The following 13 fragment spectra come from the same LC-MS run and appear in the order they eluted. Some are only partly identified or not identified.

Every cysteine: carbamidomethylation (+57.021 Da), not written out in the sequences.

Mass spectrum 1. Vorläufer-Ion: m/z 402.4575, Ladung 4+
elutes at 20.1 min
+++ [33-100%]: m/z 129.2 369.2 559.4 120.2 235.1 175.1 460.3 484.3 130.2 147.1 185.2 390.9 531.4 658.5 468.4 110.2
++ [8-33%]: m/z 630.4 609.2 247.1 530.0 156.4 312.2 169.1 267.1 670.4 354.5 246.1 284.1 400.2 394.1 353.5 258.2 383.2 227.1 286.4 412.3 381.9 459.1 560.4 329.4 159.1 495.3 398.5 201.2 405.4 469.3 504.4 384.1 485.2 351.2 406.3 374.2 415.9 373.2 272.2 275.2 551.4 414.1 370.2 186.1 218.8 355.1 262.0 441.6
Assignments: 175.1 (y1 +R) | 312.2 (y2 +H) | 369.2 (y3 +G) | 185.2 (y3^2) | 484.3 (y4 +N(deam)) | 670.4 (y6 +SV) | 468.4 (y8^2 +HQ) | 559.4 (b5) | 405.4 (b7^2 +LH) | 351.2 (y3-18) | 227.1 (b2-17) | 373.2 (b3-18) | 110.2 (immonium H) | 120.2 (immonium F) | 370.2 (y3 13C) | 485.2 (y4 13C)
Rank 1: KDFPALHQSVN(deam)GHR, 99%
PTMs: deamidation on N11
Monoisotopic mass: 1605.8012 Da
Precursor error: -0.2 ppm

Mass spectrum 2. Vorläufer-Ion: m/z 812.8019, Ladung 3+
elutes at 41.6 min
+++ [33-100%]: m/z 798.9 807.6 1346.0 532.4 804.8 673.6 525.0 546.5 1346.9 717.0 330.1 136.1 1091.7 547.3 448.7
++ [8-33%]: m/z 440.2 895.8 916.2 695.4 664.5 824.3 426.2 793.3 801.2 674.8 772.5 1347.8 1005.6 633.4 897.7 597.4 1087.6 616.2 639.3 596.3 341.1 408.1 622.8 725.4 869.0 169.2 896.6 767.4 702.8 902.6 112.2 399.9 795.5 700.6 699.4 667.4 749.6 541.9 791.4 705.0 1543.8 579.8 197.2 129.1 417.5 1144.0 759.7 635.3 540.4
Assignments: 532.4 (y5) | 633.4 (y6 +T) | 417.5 (y8^2 +TV) | 1005.6 (y10 +TA) | 1346.0 (y14) | 673.6 (y14^2) | 622.8 (y19^3) | 699.4 (b6) | 895.8 (b8 +PV) | 448.7 (b8^2) | 1091.7 (b10 +PV) | 546.5 (b10^2) | 667.4 (b13^2 +PSG) | 767.4 (b15^2 +VT) | 902.6 (b18^2 +ATV) | 129.1 (y1-18) | 664.5 (y14-18^2) | 426.2 (b12^3 or b4-17) | 896.6 (b8 13C) | 1346.9 (y14 13C)
Rank 1: (carb)-SRVGKKPVPVPSGVTATVTGQTVK, 15%; or SRVGKK(carb)PVPVPSGVTATVTGQTVK, 10%; or SRVGK(carb)KPVPVPSGVTATVTGQTVK, 10%; or none of these, 65%

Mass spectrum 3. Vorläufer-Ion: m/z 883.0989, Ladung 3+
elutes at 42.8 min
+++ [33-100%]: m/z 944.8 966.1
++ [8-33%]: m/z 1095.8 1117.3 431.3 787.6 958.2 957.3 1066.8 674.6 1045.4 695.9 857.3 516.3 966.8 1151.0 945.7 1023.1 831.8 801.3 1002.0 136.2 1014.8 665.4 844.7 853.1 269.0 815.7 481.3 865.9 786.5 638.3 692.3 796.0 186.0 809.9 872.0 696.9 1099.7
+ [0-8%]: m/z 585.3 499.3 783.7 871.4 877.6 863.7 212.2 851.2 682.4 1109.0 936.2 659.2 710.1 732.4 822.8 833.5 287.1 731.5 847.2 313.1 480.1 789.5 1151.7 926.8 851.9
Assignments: -
Rank 1: no peptide assigned

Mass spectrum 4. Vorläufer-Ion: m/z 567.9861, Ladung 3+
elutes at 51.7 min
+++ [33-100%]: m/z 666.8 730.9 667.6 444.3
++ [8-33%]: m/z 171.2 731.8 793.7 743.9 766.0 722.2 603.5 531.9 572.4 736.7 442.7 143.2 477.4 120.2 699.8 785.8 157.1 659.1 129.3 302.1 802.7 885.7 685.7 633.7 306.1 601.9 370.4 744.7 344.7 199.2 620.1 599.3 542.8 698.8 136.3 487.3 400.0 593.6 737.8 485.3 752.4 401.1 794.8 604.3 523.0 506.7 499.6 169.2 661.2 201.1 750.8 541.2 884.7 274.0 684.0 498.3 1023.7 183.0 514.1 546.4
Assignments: 603.5 (y5) | 666.8 (y11^2) | 730.9 (y12^2 +K) | 143.2 (b1 +(carb)-V) | 370.4 (b3 +VK) | 157.1 (y1-18) | 120.2 (immonium F) | 136.3 (immonium Y)
Rank 1: (carb)-VVKPYRDPTPIFAR, 75%; or VVK(carb)PYRDPTPIFAR, 10%; or none of these, 15%
Taxon: Methylorubrum extorquens

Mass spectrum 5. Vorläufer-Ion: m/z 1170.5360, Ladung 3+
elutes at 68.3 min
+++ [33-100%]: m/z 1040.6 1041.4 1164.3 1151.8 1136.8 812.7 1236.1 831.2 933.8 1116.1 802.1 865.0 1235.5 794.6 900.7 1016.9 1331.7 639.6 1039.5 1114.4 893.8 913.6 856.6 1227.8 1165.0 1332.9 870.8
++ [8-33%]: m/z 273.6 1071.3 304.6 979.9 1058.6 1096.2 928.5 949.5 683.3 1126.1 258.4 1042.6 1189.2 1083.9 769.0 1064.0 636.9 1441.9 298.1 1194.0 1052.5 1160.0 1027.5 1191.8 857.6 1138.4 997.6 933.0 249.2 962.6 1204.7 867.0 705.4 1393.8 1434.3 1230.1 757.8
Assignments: 1058.6 (y9) | 1331.7 (y12 +AAM) | 794.6 (y15^2 +AGK) | 1016.9 (y19^2) | 1235.5 (y23^2) | 1040.6 (b9) | 997.6 (b18^2) | 1441.9 (y13-18) | 1165.0 (precursor-18^3) | 1041.4 (b9 13C) | 1332.9 (y12 13C)
Rank 1: FYRGDTGNEPPEN(deam)LSDEAGKAAMNTYFSEGLK, 15%; or FYRGDTGNEPPENLSDEAGKAAMNTYFSEGLK picked at isotope +1, 10%; or FYRGDTGN(deam)EPPENLSDEAGKAAMNTYFSEGLK, 5%; or none of these, 70%

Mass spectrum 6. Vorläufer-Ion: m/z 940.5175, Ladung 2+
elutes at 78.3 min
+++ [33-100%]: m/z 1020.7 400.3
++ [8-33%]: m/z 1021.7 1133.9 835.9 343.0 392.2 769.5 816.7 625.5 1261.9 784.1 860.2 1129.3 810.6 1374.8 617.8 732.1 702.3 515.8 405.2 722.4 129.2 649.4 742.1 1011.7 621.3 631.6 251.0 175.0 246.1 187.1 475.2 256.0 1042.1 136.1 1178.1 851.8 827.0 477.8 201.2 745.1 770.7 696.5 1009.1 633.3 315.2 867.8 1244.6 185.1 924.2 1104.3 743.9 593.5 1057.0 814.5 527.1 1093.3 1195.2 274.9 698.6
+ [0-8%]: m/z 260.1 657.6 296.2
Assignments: 246.1 (y2 +VK) | 400.3 (y4 +PG) | 625.5 (y6 +PQ) | 696.5 (y7 +A) | 810.6 (y8 +N) | 1020.7 (y10 +PI) | 1133.9 (y11 +L) | 1261.9 (y12 +Q) | 631.6 (y12^2) | 1374.8 (y13 +L) | 769.5 (y14^2 +Y) | 827.0 (y15^2 +N(deam)) | 343.0 (b4) | 315.2 (a4) | 129.2 (a2 or y1-18) | 136.1 (immonium Y) | 1021.7 (y10 13C)
Rank 1: VGAN(deam)YLQLPINAPQPGVK, 98%
PTMs: deamidation on N4
Monoisotopic mass: 1879.0203 Da
Precursor error: +0.1 ppm
Taxon: Methylorubrum extorquens

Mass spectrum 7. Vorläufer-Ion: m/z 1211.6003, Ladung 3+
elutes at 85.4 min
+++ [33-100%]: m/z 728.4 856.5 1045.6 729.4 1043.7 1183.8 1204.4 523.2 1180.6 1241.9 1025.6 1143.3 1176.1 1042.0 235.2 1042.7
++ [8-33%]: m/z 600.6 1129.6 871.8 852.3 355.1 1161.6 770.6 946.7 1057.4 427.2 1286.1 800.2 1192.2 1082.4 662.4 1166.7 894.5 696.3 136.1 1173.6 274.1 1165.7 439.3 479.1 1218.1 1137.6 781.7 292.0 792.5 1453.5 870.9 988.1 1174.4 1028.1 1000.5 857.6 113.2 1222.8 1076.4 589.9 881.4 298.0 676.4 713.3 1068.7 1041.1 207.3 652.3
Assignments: 728.4 (y7) | 856.5 (y8 +Q) | 1042.7 (y10 +SV) | 946.7 (y18^2) | 235.2 (b2 +SF) | 1453.5 (b26^2) | 1025.6 (y10-17) | 1137.6 (y11-18) | 274.1 (b3-18) | 713.3 (b6-18) | 207.3 (a2) | 427.2 (y4-18 or a4) | 136.1 (immonium Y) | 729.4 (y7 13C) | 857.6 (y8 13C)
Rank 1: SFGYYILENEVTDLPAKDYSATISVQPEGAQAR, 45%; or SFGYYILENQVTDLPAKDYSATISVQPEGAQAR picked at isotope +1, 5%; or none of these, 50%

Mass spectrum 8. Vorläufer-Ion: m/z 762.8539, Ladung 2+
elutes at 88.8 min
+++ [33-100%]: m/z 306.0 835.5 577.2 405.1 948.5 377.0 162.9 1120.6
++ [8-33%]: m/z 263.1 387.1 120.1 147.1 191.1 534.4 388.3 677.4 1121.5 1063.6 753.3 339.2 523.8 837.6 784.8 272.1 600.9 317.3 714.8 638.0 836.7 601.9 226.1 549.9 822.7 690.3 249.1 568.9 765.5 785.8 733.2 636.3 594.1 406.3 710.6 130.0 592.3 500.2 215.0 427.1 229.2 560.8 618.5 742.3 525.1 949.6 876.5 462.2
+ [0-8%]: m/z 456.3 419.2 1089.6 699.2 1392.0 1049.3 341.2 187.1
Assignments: 147.1 (y1 +K) | 317.3 (y3 +GI) | 677.4 (y6 +CEA) | 835.5 (y8 +AS) | 948.5 (y9 +L) | 1063.6 (y10 +D) | 1120.6 (y11 +G) | 560.8 (y11^2) | 191.1 (b1 +(carb)-F) | 306.0 (b2 +D) | 405.1 (b3 +V) | 462.2 (b4 +G) | 577.2 (b5 +D) | 690.3 (b6 +L) | 130.0 (y1-17) | 387.1 (b3-18) | 162.9 (a1) | 377.0 (a3) | 120.1 (immonium F) | 949.6 (y9 13C) | 1121.5 (y11 13C)
Rank 1: (carb)-FDVGDLASCEAGIK, 90%
PTMs: carbamylation on the N-terminus
Monoisotopic mass: 1523.6926 Da
Precursor error: +0.4 ppm

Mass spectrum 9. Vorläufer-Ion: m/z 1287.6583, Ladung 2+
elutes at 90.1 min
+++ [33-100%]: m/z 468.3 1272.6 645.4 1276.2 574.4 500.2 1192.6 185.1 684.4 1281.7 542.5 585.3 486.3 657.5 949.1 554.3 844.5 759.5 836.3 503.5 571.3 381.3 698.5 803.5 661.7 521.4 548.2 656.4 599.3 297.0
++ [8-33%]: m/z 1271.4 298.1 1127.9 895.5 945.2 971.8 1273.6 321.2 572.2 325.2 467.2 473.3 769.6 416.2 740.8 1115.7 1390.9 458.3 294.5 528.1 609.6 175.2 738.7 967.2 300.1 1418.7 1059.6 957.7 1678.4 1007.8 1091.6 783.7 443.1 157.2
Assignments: 175.2 (y1 +R) | 416.2 (y4 +LGA) | 503.5 (y5 +S) | 574.4 (y6 +A) | 645.4 (y7 +A) | 957.7 (y10 +QAL) | 1115.7 (y12 +GT) | 1418.7 (y15 +STD) | 738.7 (y16^2 +G) | 185.1 (b2 +AL) | 486.3 (b5 +ADD) | 599.3 (b6 +I) | 698.5 (b7 +V) | 468.3 (b5-18) | 458.3 (a5) | 571.3 (a6) | 769.6 (a8) | 157.2 (a2 or y1-18)
Rank 1: ALADDIVVVDSGSTDGTQALAASLGAR picked at isotope +1, 99%
PTMs: none
Monoisotopic mass: 2572.2980 Da

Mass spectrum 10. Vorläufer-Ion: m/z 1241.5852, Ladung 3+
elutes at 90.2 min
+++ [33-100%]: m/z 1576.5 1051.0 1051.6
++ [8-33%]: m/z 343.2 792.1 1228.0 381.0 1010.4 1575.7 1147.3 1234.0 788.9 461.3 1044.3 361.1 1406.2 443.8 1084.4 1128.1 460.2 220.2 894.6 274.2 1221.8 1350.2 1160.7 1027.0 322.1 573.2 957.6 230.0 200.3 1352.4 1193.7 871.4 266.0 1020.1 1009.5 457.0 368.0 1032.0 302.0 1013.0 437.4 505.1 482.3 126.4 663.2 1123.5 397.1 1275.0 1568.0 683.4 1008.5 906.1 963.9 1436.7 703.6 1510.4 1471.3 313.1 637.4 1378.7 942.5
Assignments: 322.1 (y2 +FR) | 1008.5 (y8) | 792.1 (y13^2) | 1228.0 (y20^2) | 1575.7 (y28^2) | 1051.0 (y28^3) | 343.2 (b3 +LND) | 573.2 (b5 +MV) | 1009.5 (b10-17) | 200.3 (a2) | 894.6 (y7 or b8-18) | 1123.5 (y9 or b11)
Rank 1: LNDMVPIEGGPGSSAWWDKVPSKFDNWGEAEFR picked at isotope +1, 55%; or LNDMVPIEGGPGSSAWWDKVPSKFDN(deam)WGEAEFR, 15%; or none of these, 30%

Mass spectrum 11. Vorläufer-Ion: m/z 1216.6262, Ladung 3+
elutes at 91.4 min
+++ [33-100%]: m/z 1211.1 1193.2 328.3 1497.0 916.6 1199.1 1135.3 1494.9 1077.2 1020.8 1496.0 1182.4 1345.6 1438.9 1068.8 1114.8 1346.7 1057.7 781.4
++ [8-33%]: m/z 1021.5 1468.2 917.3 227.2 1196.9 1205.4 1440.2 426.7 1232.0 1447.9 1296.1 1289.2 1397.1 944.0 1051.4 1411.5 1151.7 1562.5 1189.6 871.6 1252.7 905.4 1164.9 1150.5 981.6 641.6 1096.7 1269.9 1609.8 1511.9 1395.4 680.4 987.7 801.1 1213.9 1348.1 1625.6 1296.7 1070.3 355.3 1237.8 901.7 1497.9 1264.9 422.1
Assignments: 916.6 (y8) | 987.7 (y9 +A) | 1494.9 (y14) | 1345.6 (y26^2) | 1438.9 (y28^2 +SV) | 1625.6 (y32^2) | 227.2 (b2 +PE) | 328.3 (b3 +T) | 1057.7 (b11) | 1021.5 (b21^2) | 1068.8 (b22-18^2) | 1395.4 (y27^2 or b29^2) | 1496.0 (y14 13C)
Rank 1: PETAQTSGSVVQTGGVAFAN(deam)HLPLALIAGPCQLEGR, 50%; or PETAQTSGSVVQTGGVAFANHLPLALIAGPCQLEGR picked at isotope +1, 15%; or PETAQTSGSVVQ(deam)TGGVAFANHLPLALIAGPCQLEGR, 10%; or none of these, 25%

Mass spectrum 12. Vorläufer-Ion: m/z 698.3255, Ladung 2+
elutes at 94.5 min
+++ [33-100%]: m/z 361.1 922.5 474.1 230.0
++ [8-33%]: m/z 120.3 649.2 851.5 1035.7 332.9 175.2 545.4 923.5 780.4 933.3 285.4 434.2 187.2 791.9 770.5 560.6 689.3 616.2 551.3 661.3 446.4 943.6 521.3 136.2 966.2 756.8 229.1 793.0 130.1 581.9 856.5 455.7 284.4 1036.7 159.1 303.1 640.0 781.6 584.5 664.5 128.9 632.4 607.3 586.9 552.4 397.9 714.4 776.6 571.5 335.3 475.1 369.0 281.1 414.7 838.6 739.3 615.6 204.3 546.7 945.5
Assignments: 303.1 (y3 +GVK) | 434.2 (y4 +M) | 521.3 (y5 +S) | 649.2 (y6 +Q) | 780.4 (y7 +M) | 851.5 (y8 +A) | 922.5 (y9 +A) | 1035.7 (y10 +L) | 230.0 (b2 +(carb)-GE) | 361.1 (b3 +M) | 474.1 (b4 +L) | 616.2 (b6 +AA) | 130.1 (y1-17) | 229.1 (y2-17) | 689.3 (precursor-18^2) | 475.1 (b4 13C) | 781.6 (y7 13C) | 923.5 (y9 13C) | 1036.7 (y10 13C)
Rank 1: (carb)-GEMLAAMQSMGVK, 90%
PTMs: carbamylation on the N-terminus
Monoisotopic mass: 1394.6356 Da
Precursor error: +0.6 ppm
Taxon: Methylorubrum extorquens

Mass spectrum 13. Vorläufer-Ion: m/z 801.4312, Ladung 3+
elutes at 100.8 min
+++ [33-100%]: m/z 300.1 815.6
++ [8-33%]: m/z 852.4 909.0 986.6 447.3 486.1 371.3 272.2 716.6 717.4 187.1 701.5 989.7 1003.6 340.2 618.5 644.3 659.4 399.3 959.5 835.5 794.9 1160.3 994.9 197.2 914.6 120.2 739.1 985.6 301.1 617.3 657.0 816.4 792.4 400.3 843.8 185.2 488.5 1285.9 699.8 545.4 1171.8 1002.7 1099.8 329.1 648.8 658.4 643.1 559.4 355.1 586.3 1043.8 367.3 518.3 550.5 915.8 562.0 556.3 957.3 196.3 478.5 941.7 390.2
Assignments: 447.3 (y3 +HYK) | 518.3 (y4 +A) | 617.3 (y5 +V) | 716.6 (y6 +V) | 815.6 (y7 +V) | 914.6 (y8 +V) | 985.6 (y9 +A) | 1171.8 (y11 +AN(deam)) | 586.3 (y11^2) | 1285.9 (y12 +N) | 478.5 (y13^3 +F) | 852.4 (y16^2 +NGV) | 909.0 (y17^2 +L) | 1002.7 (y19^2 +ST) | 187.1 (b2 +AD) | 300.1 (b3 +L) | 399.3 (b4 +V) | 272.2 (a3) | 371.3 (a4) | 559.4 (b11^2 or a6) | 794.9 (y15^2 or b16^2) | 120.2 (immonium F) | 816.4 (y7 13C) | 915.8 (y8 13C)
Rank 1: ADLVSTLNGVFNAN(deam)AVVVVAHYK, 50%; or ADLVSTLNGVFN(deam)ANAVVVVAHYK, 25%; or ADLVSTLN(deam)GVFNANAVVVVAHYK, 10%; or none of these, 15%

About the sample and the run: The biological material was derived from Methylorubrum extorquens PA1. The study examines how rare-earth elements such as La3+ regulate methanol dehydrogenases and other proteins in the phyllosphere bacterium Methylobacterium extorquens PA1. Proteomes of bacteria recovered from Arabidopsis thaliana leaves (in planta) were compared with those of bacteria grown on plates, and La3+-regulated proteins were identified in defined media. Sample conditions: strain: PA1; material: bacterial cells. The peptides come from proteins digested with trypsin. Mass spectrometer Orbitrap Fusion, fragmentation HCD. The fragment scans are low resolution (about ±0.5 m/z).